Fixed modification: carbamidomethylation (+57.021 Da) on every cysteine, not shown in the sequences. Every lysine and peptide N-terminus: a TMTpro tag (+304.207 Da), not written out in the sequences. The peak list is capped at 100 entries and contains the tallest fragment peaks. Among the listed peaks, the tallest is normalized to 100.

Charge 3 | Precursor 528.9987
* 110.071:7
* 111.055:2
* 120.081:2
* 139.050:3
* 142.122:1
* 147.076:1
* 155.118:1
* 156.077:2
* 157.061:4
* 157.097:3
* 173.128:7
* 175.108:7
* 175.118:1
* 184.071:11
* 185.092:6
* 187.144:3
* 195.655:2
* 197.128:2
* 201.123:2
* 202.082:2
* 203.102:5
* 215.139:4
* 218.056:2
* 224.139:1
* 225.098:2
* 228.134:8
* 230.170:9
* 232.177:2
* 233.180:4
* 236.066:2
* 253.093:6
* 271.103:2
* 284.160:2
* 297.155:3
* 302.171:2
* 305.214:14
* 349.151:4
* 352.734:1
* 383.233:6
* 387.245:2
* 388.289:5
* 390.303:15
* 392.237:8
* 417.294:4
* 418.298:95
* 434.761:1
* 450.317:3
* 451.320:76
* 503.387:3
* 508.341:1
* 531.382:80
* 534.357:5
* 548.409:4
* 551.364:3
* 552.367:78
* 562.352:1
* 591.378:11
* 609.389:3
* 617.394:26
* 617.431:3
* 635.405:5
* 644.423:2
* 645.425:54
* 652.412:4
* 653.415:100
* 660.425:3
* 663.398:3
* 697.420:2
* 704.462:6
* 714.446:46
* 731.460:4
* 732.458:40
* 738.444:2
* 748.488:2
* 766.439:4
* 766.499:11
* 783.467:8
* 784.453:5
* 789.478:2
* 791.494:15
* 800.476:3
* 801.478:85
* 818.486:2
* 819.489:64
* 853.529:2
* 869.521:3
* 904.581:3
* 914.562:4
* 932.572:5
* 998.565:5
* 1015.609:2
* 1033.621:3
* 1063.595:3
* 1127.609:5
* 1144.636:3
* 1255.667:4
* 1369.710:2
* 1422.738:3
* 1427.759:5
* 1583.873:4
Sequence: IINSSITTK - 99%
Chemical formula: C58[13C]14H127N13[15N]4O21 | Error: -0.1 ppm | Explained intensity: 80% | Cleavages seen: 8 of 8 | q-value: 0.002 | Neutral mass: 1583.974 Da | Stretches of unproven order: none
Annotation: 451.320 y1, 552.367 y2, 653.415 y3, 766.499 y4, 853.529 y5, 418.298 b1, 531.382 b2, 645.425 b3, 732.458 b4, 819.489 b5, 932.572 b6, 1033.621 b7, 534.357 y2-H2O, 635.405 y3-H2O, 748.488 y4-H2O, 714.446 b4-H2O, 801.478 b5-H2O, 914.562 b6-H2O, 1015.609 b7-H2O, 390.303 a1, 503.387 a2, 617.431 a3, 704.462 a4, 791.494 a5, 904.581 a6, 173.128 int. SI-CO, 175.108 int. TT-CO, 184.071 int. NS-H2O, 185.092 int. TT-H2O, 187.144 int. IT-CO, 197.128 int. IT-H2O, 201.123 int. SI, 202.082 int. NS, 203.102 int. TT, 215.139 int. IT, 228.134 int. IN, 284.160 int. SIT-H2O, 302.171 int. SIT, 305.214 cleaved tag

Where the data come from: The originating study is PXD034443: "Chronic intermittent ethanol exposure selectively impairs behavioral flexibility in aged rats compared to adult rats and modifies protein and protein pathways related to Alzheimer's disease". The sample was taken from Rattus norvegicus. Digestion of the proteins employed trypsin. Tandem mass spectra were obtained on Q Exactive HF.